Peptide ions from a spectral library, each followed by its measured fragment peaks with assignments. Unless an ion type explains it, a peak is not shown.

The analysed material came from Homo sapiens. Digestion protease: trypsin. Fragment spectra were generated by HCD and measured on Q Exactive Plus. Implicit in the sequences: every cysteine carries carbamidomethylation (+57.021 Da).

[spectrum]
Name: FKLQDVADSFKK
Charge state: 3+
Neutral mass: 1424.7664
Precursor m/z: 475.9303
Mass;I(rel);Annotation
101.071;7;imm Q
120.081;58;imm F
129.102;100;y1-H2O
130.087;31;y1-NH3
147.113;23;y1
275.208;4;y2
276.170;16;b2
286.139;3;internal DVA
316.673;8;b5^2
357.176;3;internal LQD
485.272;3;internal KLQD
509.306;10;y4
624.333;18;y5
632.340;21;b5
695.372;26;y6
909.466;7;y8
Certainty: very high

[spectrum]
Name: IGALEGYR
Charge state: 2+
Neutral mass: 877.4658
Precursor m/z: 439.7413
Mass;I(rel);Annotation
84.045;5;imm E-H2O
86.097;100;imm L/I
102.055;3;imm E
136.075;9;imm Y
143.117;2;a2
158.092;1;y1-NH3
171.113;13;b2
175.119;7;y1
242.150;6;b3
254.114;1;y4-NH3^2
395.203;4;y3
524.247;6;y4
637.329;4;y5
708.368;5;y6
765.387;11;y7
Certainty: very high

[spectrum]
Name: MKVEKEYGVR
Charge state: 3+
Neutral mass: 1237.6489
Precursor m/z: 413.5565
Mass;I(rel);Annotation
101.107;6;imm K
102.055;29;imm E
104.053;100;imm M
136.075;26;imm Y
175.119;19;y1
331.208;29;y3
376.206;6;y6^2
431.723;8;y7-H2O^2
490.261;18;y8^2
494.274;32;y4
554.307;17;y9^2
605.298;7;y5-H2O
623.309;26;y5
751.406;21;y6
880.441;10;y7
Certainty: very high

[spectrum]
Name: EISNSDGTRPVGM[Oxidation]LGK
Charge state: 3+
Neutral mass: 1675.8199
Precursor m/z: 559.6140
Mass;I(rel);Annotation
129.102;25;y1-H2O
130.086;4;y1-NH3
131.081;4;internal GT-CO
147.113;15;y1
159.076;10;internal GT
186.123;4;y2-H2O
187.107;4;y2-NH3
197.128;75;internal PV
202.082;21;internal SN
204.134;23;y2
215.139;100;a2
225.123;15;b2-H2O
243.133;12;b2
289.113;3;internal SNS
312.154;10;b3-H2O
317.217;8;y3
484.285;13;y10-CH4SO^2
516.286;37;y10^2
521.274;4;y5
573.799;21;y11^2
585.317;17;y12-CH4SO^2
608.307;3;y12-H2O^2
617.315;38;y12^2
642.335;10;y13-CH4SO^2
665.824;11;y13-NH3^2
674.339;16;y13^2
685.855;42;y14-CH4SO^2
709.343;19;y14-NH3^2
717.392;9;y7
717.853;75;y14^2
Certainty: very high